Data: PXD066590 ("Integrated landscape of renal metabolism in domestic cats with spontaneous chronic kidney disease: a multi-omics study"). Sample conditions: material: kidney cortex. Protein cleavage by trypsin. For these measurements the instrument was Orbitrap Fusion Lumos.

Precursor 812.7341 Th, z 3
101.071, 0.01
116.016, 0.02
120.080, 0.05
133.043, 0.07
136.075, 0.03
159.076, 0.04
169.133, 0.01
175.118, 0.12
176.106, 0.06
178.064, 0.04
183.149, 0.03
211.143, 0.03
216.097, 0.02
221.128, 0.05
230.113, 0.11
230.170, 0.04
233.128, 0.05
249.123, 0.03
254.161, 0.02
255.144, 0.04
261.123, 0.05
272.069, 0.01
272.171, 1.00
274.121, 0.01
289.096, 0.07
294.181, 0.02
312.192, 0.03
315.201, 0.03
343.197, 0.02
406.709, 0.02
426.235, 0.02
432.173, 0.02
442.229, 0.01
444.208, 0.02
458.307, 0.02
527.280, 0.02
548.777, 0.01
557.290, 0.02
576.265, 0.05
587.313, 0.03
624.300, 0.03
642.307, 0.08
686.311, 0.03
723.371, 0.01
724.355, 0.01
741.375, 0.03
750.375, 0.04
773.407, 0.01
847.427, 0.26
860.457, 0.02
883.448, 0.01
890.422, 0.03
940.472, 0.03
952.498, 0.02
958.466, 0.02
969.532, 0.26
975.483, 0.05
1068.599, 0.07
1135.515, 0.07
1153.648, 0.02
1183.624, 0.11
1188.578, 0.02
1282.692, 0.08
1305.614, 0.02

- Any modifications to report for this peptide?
  Yes. Present: carbamidomethylation on C14.

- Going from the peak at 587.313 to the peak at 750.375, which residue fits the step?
  The two peaks differ by 163.062; this matches tyrosine (Y), residue mass 163.063.

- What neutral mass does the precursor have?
  From (m/z − 1.00728) × 3 we get 2435.180 Da.

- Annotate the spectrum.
  y1 +R = 175.118; y2 +P = 272.171; y5 +LSD = 587.313; y6 +Y = 750.375; y7 +P = 847.427; y8 +Q = 975.483; y9 +C[+57.0215] = 1135.515; y11 +GL = 1305.614; y13 2+ +AA = 724.355; b2 +FT = 249.123; b8 = 890.422; b12 = 1188.578; y2-H2O = 254.161; y2-NH3 = 255.144; y8-NH3 = 958.466; a2 = 221.128; internal PL-CO = 183.149; internal PL = 211.143; internal TN = 216.097; internal PY-CO = 233.128; internal PY = 261.123; internal LC[+57.0215] = 274.121; internal C[+57.0215]Q = 289.096; internal TPL-H2O = 294.181; internal TPL = 312.192; internal PLTN = 426.235; internal TNTD = 432.173; internal PLTNT = 527.280; internal PYLSD = 576.265; internal PLTNTD = 642.307; immonium Q = 101.071; immonium F = 120.080; immonium C(cam) = 133.043; immonium Y = 136.075

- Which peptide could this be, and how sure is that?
  FTPLTNTDVAAGLC[+57.0215]QPYLSDPR
Assignment confidence: firm

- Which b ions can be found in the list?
  b2, b8 and b12.

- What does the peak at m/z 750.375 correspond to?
  The signal at m/z 750.375 corresponds to y6, namely the last 6 residues (YLSDPR), charge 1+.

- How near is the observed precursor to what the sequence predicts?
  Compared with the calculated m/z (812.7336), the error amounts to +0.6 ppm.

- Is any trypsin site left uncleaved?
  No missed sites.